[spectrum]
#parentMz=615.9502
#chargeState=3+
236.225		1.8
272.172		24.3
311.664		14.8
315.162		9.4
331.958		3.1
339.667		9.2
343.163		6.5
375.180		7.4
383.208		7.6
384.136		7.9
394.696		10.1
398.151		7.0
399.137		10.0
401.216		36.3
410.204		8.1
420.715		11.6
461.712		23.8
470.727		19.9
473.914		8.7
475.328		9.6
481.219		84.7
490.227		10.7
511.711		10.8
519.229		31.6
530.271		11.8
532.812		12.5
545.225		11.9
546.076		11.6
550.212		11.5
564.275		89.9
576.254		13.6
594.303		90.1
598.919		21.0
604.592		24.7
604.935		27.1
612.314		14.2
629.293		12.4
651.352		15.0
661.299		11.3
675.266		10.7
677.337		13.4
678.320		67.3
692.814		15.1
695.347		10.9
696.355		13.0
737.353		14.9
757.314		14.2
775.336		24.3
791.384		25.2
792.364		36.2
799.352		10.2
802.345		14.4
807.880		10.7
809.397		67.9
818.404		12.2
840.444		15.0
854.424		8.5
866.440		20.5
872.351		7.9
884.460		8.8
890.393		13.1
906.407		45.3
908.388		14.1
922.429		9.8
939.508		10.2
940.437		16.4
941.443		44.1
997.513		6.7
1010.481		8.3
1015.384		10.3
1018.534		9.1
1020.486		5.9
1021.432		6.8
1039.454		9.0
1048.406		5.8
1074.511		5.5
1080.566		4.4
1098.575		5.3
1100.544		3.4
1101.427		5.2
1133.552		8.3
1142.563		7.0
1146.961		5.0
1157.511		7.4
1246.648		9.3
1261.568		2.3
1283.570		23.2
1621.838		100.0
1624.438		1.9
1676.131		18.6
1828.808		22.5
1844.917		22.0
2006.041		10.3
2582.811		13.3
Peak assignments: y2 = 272.172, y5²⁺ = 339.667, y3-H2O = 383.208, y3 = 401.216, b8-H2O²⁺ = 461.712, b8²⁺ = 470.727, b4 = 481.219, y8²⁺ = 519.229, y4 = 564.275, y9²⁺ = 576.254, b5 = 594.303, y5-NH3 = 661.299, b6-H2O = 677.337, y5 = 678.320, b6 = 695.347, y6-NH3 = 775.336, b7-H2O = 791.384, y6 = 792.364, b7 = 809.397, y7 = 906.407, b8-H2O = 922.429, b8 = 940.437
Best hit: FD(-18.01)HVITNMNNNYEPR, probability 0.80
Measured neutral mass: 1844.829 Da

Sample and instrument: Species: Homo sapiens. Protease for the digest: trypsin. Spectra from timsTOF Pro. Note that fragments of known charge are reported as if singly charged.